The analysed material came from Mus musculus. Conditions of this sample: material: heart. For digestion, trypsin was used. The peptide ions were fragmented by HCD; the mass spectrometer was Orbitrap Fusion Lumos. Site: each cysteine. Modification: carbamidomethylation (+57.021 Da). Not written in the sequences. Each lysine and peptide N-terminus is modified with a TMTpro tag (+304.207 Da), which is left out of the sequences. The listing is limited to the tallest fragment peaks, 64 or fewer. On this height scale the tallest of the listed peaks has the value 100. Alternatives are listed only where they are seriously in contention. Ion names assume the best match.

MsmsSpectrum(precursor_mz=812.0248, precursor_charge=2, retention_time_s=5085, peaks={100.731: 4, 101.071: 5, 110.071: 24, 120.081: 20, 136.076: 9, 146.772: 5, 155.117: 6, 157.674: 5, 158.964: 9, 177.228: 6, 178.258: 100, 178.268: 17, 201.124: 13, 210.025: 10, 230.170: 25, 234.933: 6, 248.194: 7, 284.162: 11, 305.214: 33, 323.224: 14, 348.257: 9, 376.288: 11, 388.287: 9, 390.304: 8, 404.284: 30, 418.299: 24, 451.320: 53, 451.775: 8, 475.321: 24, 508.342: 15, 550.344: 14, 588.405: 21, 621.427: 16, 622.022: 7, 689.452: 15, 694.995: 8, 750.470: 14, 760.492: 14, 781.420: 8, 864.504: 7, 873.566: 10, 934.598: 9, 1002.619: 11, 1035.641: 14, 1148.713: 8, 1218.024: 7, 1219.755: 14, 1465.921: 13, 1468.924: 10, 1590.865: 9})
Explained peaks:
y1 451.32
tag ion 305.21
b1 404.28
b2 475.32
b3 588.41
y3 621.43
b4 689.45
y7 1035.64
b5 760.49
y4 750.47
y9 1219.76
b7 1002.62
a1 376.29
b6 873.57
y6 934.60
y8 1148.71
Proposed peptides:
1. VAITALEGLK 99%
Modified residues: only the fixed ones; Calculated mass: 1622.0264 Da; Precursor mass error: +5.3 ppm; Backbone bonds with an ion: 8 of 9; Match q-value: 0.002; From protein: Creatine kinase S-type, mitochondrial (Ckmt2, Q6P8J7); Location: 191-200; Organism: Mus musculus; Cleavage: one end was not made by the enzyme